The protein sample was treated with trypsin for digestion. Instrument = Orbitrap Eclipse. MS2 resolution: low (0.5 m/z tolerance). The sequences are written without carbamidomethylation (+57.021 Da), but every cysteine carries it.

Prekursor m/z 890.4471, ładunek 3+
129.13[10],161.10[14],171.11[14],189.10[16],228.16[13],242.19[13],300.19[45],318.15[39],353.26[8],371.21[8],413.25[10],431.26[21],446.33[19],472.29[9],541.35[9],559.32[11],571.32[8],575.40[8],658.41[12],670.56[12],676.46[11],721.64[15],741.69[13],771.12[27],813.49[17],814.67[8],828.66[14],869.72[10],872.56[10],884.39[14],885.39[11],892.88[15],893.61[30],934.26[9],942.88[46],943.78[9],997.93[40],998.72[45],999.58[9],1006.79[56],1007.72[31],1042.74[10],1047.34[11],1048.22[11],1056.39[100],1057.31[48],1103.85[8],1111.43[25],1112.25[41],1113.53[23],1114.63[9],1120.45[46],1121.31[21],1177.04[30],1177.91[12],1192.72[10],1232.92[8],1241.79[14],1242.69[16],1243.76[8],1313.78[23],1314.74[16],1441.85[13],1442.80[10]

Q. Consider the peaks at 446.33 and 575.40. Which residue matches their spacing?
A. The residue matching the gap of 129.07 is glutamate (E), residue mass 129.04.

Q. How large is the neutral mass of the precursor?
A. Multiplying (m/z − 1.00728) by 3 gives a neutral mass of 2668.319 Da.

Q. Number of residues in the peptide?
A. Residue count: 24.

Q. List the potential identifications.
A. TSELQVQVEDVKAEATQHTEGLEK
Conf.: 99%

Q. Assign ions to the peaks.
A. [(129.13, "y(1)-18"), (161.10, "a(2)"), (171.11, "b(2)-18"), (189.10, "b(2)"), (300.19, "b(3)-18"), (318.15, "b(3)"), (413.25, "b(4)-18"), (431.26, "b(4)"), (446.33, "y(4)"), (541.35, "b(5)-18"), (559.32, "b(5)"), (575.40, "y(5)"), (658.41, "b(6)"), (676.46, "y(6)"), (721.64, "y(13)^2"), (771.12, "y(14)^2"), (813.49, "y(7)"), (828.66, "y(15)^2"), (892.88, "y(16)^2"), (942.88, "y(17)^2"), (997.93, "b(18)^2"), (1006.79, "y(18)^2"), (1056.39, "y(19)^2"), (1113.53, "y(10)"), (1114.63, "y(10) isotope"), (1120.45, "y(20)^2"), (1177.04, "y(21)^2"), (1242.69, "y(11)"), (1243.76, "y(11) isotope"), (1313.78, "y(12)"), (1314.74, "y(12) isotope"), (1441.85, "y(13)"), (1442.80, "y(13) isotope")]

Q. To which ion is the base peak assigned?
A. Peak at m/z 1056.39, assigned y(19)^2: the last 19 residues (VQVEDVKAEATQHTEGLEK), charge 2+.

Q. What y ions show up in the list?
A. y4, y5, y6, y7, y10, y11, y12, y13, y14, y15, y16, y17, y18, y19, y20 and y21.